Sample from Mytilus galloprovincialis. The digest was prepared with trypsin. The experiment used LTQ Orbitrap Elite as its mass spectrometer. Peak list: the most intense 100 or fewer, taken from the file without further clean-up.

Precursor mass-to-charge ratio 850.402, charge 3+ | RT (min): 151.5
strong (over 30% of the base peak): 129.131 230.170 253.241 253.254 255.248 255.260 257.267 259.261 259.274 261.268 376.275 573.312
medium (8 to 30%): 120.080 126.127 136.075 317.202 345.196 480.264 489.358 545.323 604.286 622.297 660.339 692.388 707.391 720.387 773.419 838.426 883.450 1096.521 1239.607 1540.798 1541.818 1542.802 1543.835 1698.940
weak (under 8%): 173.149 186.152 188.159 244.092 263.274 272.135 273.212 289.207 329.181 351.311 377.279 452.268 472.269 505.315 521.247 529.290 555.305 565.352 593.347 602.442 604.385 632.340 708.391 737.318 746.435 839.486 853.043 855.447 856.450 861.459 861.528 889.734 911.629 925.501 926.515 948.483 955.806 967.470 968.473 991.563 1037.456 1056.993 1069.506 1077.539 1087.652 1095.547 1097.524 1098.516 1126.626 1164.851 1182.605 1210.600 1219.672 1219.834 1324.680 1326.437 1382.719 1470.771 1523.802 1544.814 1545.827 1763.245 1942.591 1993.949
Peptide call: [TMT6plex]-AGNTFYLQDIC[Carbamidomethyl]NSVDTTMNR
Confidence in the match: 0.99
Mods: a TMT 6/10/11-plex tag on the N-terminus and carbamidomethylation on C11
Chemical formula: C104[13C]4H170N29[15N]O37S2
Monoisotopic mass: 2548.1889 Da
Bonds covered: 9 of 19
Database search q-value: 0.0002
Protein's organism: Mytilus galloprovincialis
Neutral mass: 2548.184 Da
Order not fixed by the main ion series: A1-N3, L7-D9, I10-C11, N12-V14, T17-R20
Identified fragments:
- 120.080: Imm-F
- 126.127: reporter
- 129.131: reporter
- 136.075: Imm-Y
- 230.170: cleaved tag
- 272.135: y_2-17
- 273.212: a_1
- 472.269: b_3
- 521.247: y_4
- 545.323: a_4
- 555.305: b_4-18
- 573.312: b_4
- 604.286: y_5-18
- 622.297: y_5
- 692.388: a_5
- 720.387: b_5
- 737.318: y_6
- 855.447: a_6
- 856.450: a_6 13C
- 883.450: b_6
- 1037.456: y_9
- 1239.607: b_9